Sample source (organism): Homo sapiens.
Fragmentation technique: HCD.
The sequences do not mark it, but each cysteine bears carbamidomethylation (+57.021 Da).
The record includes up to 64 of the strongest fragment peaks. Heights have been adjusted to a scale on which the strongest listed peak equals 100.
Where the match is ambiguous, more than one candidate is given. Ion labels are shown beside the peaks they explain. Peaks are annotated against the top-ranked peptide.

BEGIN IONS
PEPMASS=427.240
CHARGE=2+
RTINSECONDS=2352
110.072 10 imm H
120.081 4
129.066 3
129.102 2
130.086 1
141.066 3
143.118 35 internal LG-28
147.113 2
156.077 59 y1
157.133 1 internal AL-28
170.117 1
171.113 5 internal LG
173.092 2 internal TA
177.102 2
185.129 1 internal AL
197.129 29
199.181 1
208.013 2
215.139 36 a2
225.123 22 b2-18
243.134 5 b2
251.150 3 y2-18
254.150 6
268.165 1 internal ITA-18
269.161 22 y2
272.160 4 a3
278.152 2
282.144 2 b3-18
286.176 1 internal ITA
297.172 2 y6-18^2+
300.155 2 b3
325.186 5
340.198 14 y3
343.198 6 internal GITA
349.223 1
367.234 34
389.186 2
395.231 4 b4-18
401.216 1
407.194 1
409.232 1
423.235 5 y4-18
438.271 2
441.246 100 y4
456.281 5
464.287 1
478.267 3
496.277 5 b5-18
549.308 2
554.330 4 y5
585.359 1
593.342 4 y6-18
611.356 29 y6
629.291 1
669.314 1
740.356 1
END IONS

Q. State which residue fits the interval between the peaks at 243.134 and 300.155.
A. The separation is 57.021, consistent with glycine (G) at residue mass 57.021.

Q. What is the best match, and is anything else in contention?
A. {"ELGITALH": "confident"}

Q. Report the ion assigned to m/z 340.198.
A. The annotation at m/z 340.198 is y3, which stands for the last 3 residues (ALH), charge 1+.

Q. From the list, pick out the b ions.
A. b2 and b3.

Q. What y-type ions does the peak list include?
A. y1, y2, y3, y4, y5 and y6.